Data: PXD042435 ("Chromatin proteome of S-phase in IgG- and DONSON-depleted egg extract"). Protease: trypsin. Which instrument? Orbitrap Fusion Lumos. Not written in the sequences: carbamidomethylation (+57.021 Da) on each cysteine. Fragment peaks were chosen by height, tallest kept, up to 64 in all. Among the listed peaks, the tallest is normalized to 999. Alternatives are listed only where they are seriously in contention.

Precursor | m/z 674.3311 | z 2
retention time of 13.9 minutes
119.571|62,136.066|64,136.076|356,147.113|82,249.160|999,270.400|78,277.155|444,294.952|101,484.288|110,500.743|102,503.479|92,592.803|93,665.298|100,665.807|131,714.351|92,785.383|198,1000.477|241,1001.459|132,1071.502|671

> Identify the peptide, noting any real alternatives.
1) YIASQADDHSIK: very high, 99%

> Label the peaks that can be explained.
- y1, 147.11
- y4, 484.29
- y6, 714.35
- y7, 785.38
- y9, 1000.48
- y9^2+, 500.74
- y10, 1071.50
- y11^2+, 592.80
- b2, 277.16
- a2, 249.16
- precursor-17^2+, 665.81
- immonium Y, 136.08